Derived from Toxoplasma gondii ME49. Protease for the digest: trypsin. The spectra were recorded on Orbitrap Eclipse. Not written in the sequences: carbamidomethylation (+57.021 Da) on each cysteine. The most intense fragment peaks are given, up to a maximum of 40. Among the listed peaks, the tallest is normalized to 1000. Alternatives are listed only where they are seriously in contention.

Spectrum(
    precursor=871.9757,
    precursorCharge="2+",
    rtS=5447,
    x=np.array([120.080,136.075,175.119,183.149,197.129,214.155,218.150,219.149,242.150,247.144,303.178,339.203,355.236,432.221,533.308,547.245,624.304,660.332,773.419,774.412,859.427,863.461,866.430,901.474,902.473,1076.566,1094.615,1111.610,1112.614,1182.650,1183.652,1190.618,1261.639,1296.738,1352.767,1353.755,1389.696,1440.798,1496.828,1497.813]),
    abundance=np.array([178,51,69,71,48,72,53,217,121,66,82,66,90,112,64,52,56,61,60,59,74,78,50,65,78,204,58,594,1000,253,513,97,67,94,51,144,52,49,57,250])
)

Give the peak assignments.
1111.610	y9+
1182.650	y10+
219.149	a2+
120.080	immonium F
242.150	GIA internal
432.221	y3+
355.236	IQL internal
303.178	y2+
863.461	parent-NH3++
175.119	y1+
247.144	b2+
339.203	PIQ internal
901.474	y7+
660.332	y5+
773.419	y6+
547.245	y4+
1352.767	y12+

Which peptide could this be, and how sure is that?
1. FVGSGIAPIQLLDEQR (prob. 0.99)

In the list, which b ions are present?
b2.